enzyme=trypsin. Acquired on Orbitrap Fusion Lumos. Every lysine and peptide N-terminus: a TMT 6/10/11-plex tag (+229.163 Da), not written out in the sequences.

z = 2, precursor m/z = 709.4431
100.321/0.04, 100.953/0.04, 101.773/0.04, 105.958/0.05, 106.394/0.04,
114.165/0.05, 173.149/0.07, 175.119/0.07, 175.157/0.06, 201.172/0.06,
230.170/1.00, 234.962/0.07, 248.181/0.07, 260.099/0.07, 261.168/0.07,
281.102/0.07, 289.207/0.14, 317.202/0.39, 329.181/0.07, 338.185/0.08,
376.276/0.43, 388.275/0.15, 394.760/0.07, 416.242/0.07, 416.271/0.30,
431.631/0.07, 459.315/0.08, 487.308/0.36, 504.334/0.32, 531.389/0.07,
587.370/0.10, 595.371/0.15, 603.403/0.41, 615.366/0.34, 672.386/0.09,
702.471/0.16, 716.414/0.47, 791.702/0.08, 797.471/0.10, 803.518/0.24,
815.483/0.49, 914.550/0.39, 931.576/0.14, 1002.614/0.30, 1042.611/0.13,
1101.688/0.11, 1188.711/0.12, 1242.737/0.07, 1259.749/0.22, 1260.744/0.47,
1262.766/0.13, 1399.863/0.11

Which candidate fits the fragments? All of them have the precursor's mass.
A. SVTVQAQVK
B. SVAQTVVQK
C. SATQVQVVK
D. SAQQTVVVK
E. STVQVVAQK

Pick B, SVAQTVVQK. Count the b and y ions that match: 8 for A, 16 for B, 6 for C, 4 for D and 6 for E.

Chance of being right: 99%
Marked peaks:
tag ion 230.17
b6 815.48
b5 716.41
y1 376.28
y3 603.40
b1 317.20
b7 914.55
b3 487.31
b4 615.37
y2 504.33
b2 416.27
y7 1002.61
y5 803.52
y4 702.47
a2 388.28
y6 931.58
a1 289.21
b8 1042.61
y8 1101.69
a4 587.37
b6-H2O 797.47
a3 459.32
int QTV 329.18